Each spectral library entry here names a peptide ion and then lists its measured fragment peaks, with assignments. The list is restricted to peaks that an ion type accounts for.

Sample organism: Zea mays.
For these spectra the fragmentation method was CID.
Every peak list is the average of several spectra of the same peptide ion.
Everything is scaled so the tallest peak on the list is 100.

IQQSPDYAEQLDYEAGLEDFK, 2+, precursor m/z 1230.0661
294.180(42.7) [y2]
457.239(99.4) [b4]
651.342(16.2) [y5]
708.377(25.8) [y6]
761.372(17.5) [y7-H2O]
779.394(36.3) [y7]
832.378(51.3) [b7]
908.404(60.2) [y8]
1032.434(23.9) [b9]
1045.447(36.0) [y18++]
1071.469(19.4) [y9]
1109.473(61.2) [y19++]
1109.979(99.1) [y19++ iso1]
1186.517(30.6) [y10]
1221.538(100.0) [parent-NH3++]
1551.704(28.0) [b13]
Probability correct: 0.99

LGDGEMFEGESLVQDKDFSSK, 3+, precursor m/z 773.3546
286.133(15.6) [b3]
302.092(12.5) [DGE internal]
343.155(8.6) [b4]
444.204(18.0) [a5]
454.185(14.9) [b5-H2O]
468.239(13.3) [y4]
472.197(39.5) [b5]
575.245(13.8) [a6]
603.237(31.9) [b6]
627.314(13.1) [y11++]
691.833(6.5) [y12++]
711.357(15.5) [y6]
716.644(11.4) [y19+++]
720.345(39.6) [y13++]
735.649(11.3) [y20+++]
750.301(15.6) [b7]
767.340(27.9) [parent-H2O+++]
775.865(6.9) [y14-H2O++]
776.357(9.0) [y14-NH3++]
784.865(46.4) [y14++]
785.365(49.2) [y14++ iso1]
826.384(26.7) [y7]
858.398(86.7) [y15++]
879.347(12.7) [b8]
923.917(100.0) [y16++]
954.443(33.7) [y8]
988.439(17.2) [y17++]
988.939(31.3) [y17++ iso1]
1016.951(37.8) [y18++]
1053.507(18.0) [y9]
1074.463(35.6) [y19++]
1074.965(55.9) [y19++ iso1]
1093.967(5.1) [y20-H2O++]
1102.973(84.8) [y20++]
1166.591(6.9) [y10]
Probability correct: 0.99

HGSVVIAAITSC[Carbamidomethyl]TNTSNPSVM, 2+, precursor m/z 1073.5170
284.157(7.9) [PSV internal]
433.204(100.0) [y4]
480.250(23.7) [b5]
547.250(18.6) [y5]
548.246(6.2) [y5 iso1]
593.331(35.9) [b6]
664.370(38.5) [b7]
735.322(8.7) [y7]
735.402(27.5) [b8]
747.872(4.4) [b15-H2O++]
756.871(11.6) [b15++]
848.397(12.0) [b17-H2O++]
848.487(70.6) [b9]
857.404(20.8) [b17++]
940.446(7.3) [b19-H2O++]
940.942(16.8) [b19-NH3++]
949.444(13.6) [b19++]
949.534(29.1) [b10]
950.434(13.9) [y9]
951.425(5.6) [y9 iso1]
989.968(21.2) [b20-H2O++]
998.981(8.2) [b20++]
1036.570(14.1) [b11]
1064.510(13.6) [parent-H2O++]
1064.990(30.5) [parent-NH3++]
1110.437(6.1) [y10]
1197.485(4.6) [y11]
1297.643(6.6) [b13]
1298.526(7.3) [y12]
1299.523(11.1) [y12 iso1]
Probability correct: 0.99